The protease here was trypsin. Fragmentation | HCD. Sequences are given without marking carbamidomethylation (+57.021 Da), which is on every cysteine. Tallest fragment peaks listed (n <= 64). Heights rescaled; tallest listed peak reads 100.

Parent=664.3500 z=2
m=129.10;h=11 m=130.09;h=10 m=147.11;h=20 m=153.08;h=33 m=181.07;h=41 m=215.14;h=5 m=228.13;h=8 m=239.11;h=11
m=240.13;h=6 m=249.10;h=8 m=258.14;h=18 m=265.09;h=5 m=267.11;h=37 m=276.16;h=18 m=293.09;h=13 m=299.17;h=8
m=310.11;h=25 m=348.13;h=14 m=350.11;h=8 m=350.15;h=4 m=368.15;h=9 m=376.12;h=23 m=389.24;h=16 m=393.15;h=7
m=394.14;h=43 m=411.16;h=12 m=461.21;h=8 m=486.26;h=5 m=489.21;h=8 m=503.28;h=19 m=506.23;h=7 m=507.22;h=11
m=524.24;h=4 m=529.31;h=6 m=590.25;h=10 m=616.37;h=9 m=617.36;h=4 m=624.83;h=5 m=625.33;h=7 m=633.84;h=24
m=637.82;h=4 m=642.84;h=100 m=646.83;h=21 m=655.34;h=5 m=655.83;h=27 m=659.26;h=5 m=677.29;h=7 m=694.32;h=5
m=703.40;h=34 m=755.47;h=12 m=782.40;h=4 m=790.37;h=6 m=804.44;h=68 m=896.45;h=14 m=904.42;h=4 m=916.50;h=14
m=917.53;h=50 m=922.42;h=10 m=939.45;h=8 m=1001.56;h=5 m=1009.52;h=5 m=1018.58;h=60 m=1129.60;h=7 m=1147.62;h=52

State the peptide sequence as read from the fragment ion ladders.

Precursor record: m/z 664.3500 | charge 2+ | neutral mass 1326.685 Da.

We read the y series from the C-terminus, starting from water plus a proton (19.018):
y1 147.11: +128.09 = K
y2 276.16: +129.05 = E
y3 389.24: +113.08 = L/I
y4 503.28: +114.04 = N
y5 616.37: +113.09 = L/I
y6 703.40: +87.03 = S
y7 804.44: +101.04 = T
y8 917.53: +113.09 = L/I
y9 1018.58: +101.05 = T
y10 1147.62: +129.04 = E
Whole peptide (MH+) minus the last y ion: 180.07 = H with the terminal +43.01

b series read N-terminus first; origin at a proton (1.007):
b1 181.07: +180.06 = H with the terminal +43.01
b2 310.11: +129.04 = E
b3 411.16: +101.05 = T
b4 524.24: +113.08 = L/I
b 939.45: +415.21 = a stretch that the mass alone does not identify
Between the last b ion and the whole peptide (MH+ - H2O): 370.23 = a stretch that the mass alone does not identify

The matching sequence is [+43.0058]-HETLTSLNLEK, which has a calculated mass of 1326.678 Da. Telling L from I takes more than these masses.

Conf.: confident, 99%
Peaks accounted for:
  804.44 y7
  1018.58 y9
  1147.62 y10
  917.53 y8
  181.07 b1
  703.40 y6
  153.08 a1
  655.83 precursor-17^2
  310.11 b2
  147.11 y1
  503.28 y4
  276.16 y2
  258.14 y2-18
  389.24 y3
  411.16 b3
  129.10 y1-18
  130.09 y1-17
  922.42 b8-17
  616.37 y5
  939.45 b8
  228.13 int(LN)
  393.15 b3-18
  506.23 b4-18
  655.34 precursor-18^2
  486.26 y4-17
  694.32 b6-18
  215.14 int(TL)
  1001.56 y9-17
  524.24 b4